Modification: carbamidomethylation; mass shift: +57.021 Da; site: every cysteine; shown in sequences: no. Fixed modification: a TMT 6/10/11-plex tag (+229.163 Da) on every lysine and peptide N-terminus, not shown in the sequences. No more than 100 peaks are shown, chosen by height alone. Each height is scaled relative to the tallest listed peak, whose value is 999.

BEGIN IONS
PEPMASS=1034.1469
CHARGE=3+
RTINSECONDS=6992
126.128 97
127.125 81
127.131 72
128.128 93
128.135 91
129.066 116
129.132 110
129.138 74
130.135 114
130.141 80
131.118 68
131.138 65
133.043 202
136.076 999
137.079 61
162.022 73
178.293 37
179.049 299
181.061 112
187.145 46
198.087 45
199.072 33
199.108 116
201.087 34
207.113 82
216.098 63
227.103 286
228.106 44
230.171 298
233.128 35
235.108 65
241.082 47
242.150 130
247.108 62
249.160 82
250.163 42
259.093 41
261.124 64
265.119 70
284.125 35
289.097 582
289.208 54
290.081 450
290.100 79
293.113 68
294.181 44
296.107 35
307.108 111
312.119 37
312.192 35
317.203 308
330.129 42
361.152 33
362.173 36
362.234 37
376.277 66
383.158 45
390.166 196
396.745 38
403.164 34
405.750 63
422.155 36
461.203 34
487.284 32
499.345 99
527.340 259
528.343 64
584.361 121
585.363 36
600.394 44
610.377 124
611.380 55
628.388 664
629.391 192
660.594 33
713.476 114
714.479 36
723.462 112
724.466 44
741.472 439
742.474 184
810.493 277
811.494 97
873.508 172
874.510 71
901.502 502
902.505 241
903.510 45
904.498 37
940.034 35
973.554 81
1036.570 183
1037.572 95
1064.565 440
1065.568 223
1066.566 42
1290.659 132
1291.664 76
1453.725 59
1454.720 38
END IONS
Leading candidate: SPLTICYPEYAGSNTYEEAAAYIQC
Estimated probability: 90%
Elemental formula: C134[13C]4H203N30[15N]O46S2
Intensity explained: 87%
Bond coverage: 10 of 24
Source protein: Guanine nucleotide-binding protein G(i) subunit alpha-1 (Gnai1, B2RSH2)
Location: 281-305
Protein's organism: Mus musculus
Identified fragments:
reporter ion	126.128
reporter ion	127.125
reporter ion	127.131
reporter ion	128.128
reporter ion	128.135
internal AG	129.066
reporter ion	129.132
reporter ion	129.138
reporter ion	130.135
reporter ion	130.141
reporter ion	131.138
immonium C(cam)	133.043
immonium Y	136.076
immonium Y isotope	137.079
y1	179.049
internal NT-H2O	198.087
internal PE-CO	199.108
internal EA	201.087
internal YA-CO	207.113
internal NT	216.098
internal PE	227.103
internal PE isotope	228.106
tag ion	230.171
internal YP-CO	233.128
internal YA	235.108
internal EE-H2O	241.082
internal IQ	242.150
internal TY-H2O	247.108
internal EE	259.093
internal YP	261.124
internal TY	265.119
y2-H2O	289.097
a1	289.208
y2-NH3	290.081
y2-H2O isotope	290.100
internal EY	293.113
internal PLT-H2O	294.181
y2	307.108
internal EEA-H2O	312.119
internal PLT	312.192
b1	317.203
internal EEA	330.129
internal YPE	390.166
y3-NH3	403.164
internal YEE	422.155
internal PEYA	461.203
a3	499.345
b3	527.340
b3 isotope	528.343
a4	600.394
b4-H2O	610.377
b4-H2O isotope	611.380
b4	628.388
b4 isotope	629.391
a5	713.476
a5 isotope	714.479
b5-H2O	723.462
b5-H2O isotope	724.466
b5	741.472
b5 isotope	742.474
a6	873.508
a6 isotope	874.510
b6	901.502
b6 isotope	902.505
b6 2nd isotope	903.510
a7	1036.570
a7 isotope	1037.572
b7	1064.565
b7 isotope	1065.568
b7 2nd isotope	1066.566
b9	1290.659
b9 isotope	1291.664
b10	1453.725
b10 isotope	1454.720

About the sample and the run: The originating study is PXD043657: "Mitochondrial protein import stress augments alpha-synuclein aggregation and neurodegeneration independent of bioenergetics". The sample was obtained from Mus musculus. Sample conditions: material: spinal cord, Triton X-100 insoluble fraction; extract: 0.5% Triton X-100 insoluble fraction. The protease used was trypsin. MS used: Orbitrap Fusion Lumos.